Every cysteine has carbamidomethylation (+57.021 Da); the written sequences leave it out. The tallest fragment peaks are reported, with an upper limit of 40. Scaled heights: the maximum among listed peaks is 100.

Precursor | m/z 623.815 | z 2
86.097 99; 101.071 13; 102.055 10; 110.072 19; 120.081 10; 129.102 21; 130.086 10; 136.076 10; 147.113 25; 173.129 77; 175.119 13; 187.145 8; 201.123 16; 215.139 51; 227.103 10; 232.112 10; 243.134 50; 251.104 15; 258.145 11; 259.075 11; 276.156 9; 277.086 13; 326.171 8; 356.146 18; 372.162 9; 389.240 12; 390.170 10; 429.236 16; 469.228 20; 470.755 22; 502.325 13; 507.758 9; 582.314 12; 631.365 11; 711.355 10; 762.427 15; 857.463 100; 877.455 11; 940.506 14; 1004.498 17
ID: IEM[Oxidation]PEELLEK
Confidence: 0.99
PTMs: oxidation on M3
Chemical formula: C54H91N11O20S
Matched intensity: 70%
Bond coverage: 7 of 9
From protein: Trehalose 6-phosphate phosphatase (Tppl, Q9VM18)
Position in protein: 110-119
Observed mass: 1245.615 Da
Fragment assignments: 86.097 L/I immonium | 102.055 E immonium | 129.102 y1-H2O | 130.086 y1-NH3 | 147.113 y1 | 215.139 a2 | 227.103 internal-PE | 243.134 b2 | 258.145 y2-H2O | 259.075 internal-EM[Oxidation]-H2O | 276.156 y2 | 277.086 internal-EM[Oxidation] | 326.171 b3-CH4SO | 356.146 internal-PEE | 372.162 b3-H2O | 389.240 y3 | 390.170 b3 | 429.236 y7++ | 469.228 internal-PEEL | 502.325 y4 | 582.314 internal-PEELL | 631.365 y5 | 711.355 internal-PEELLE | 857.463 y7 | 940.506 y8-CH4SO | 1004.498 y8

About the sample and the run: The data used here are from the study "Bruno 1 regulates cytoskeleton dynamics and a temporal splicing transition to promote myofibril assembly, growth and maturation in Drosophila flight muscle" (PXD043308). The sample originates from Drosophila melanogaster. Dissected flight muscle (30 flies per sample) processed with iST kit (trypsin); peptides separated on 25 cm C18 nanoLC column, 100 min gradient; Q Exactive HF, data-dependent top-10 acquisition, label-free. Recorded for this sample: material: flight muscle. The enzyme used for digestion was trypsin. MS2 spectra: HCD, acquired on Q Exactive HF.